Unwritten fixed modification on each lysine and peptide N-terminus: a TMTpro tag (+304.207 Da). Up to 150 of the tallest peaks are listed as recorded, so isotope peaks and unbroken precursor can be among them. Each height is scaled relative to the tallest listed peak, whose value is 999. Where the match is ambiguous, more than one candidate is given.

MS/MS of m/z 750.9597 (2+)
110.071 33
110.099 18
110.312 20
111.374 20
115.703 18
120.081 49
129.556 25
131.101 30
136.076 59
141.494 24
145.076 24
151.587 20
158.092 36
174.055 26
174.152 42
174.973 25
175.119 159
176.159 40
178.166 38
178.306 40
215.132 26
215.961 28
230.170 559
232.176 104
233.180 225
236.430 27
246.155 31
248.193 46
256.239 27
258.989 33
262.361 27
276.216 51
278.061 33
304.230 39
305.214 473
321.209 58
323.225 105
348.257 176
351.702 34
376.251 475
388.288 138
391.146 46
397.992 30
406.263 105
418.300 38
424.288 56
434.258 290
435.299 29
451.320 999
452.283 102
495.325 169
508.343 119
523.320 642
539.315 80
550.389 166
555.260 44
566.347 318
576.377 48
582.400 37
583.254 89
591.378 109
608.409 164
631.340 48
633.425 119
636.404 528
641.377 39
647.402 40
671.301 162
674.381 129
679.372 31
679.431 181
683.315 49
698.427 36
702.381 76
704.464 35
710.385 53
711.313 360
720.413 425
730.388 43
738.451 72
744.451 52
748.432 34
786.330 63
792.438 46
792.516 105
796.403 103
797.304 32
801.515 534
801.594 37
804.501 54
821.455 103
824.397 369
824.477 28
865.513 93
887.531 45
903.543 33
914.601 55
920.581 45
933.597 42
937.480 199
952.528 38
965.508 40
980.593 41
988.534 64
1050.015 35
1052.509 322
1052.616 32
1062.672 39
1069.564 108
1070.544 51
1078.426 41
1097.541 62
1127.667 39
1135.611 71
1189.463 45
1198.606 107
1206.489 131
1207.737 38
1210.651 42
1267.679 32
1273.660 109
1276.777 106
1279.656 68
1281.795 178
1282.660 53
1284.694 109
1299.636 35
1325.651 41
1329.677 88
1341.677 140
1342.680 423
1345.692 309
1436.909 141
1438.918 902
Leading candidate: AFLPAM(+15.99)VK, probability 0.98
Modifications: oxidation on M6
Elemental formula: C58[13C]14H119N11[15N]4O16S
Calculated monoisotopic mass: 1499.9031 Da
Matched intensity: 30%
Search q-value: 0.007
Source protein: Short-chain dehydrogenase/reductase family 16C member 6 (Sdr16c6, Q05A13)
Measured neutral mass: 1499.905 Da
Stretches of unproven order: P4-A5
Peak labels: 451.320 -> y(1), 550.389 -> y(2), 865.513 -> y(5), 376.251 -> b(1), 523.320 -> b(2), 636.404 -> b(3), 804.501 -> b(5), 633.425 -> y(3)-CH4SO, 704.464 -> y(4)-CH4SO, 801.515 -> y(5)-CH4SO, 914.601 -> y(6)-CH4SO, 887.531 -> b(6)-CH4SO, 348.257 -> a(1), 495.325 -> a(2), 608.409 -> a(3), 120.081 -> imm(F), 305.214 -> intact tag

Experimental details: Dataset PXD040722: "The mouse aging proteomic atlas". Taxon: Mus musculus. Recorded for this sample: strain: C57BL/6J; genotype: wild type; mixed in run: ages 6, 15, 24 and 30 months. The proteins had been digested by trypsin. Tandem mass spectra were obtained on Orbitrap Fusion Lumos.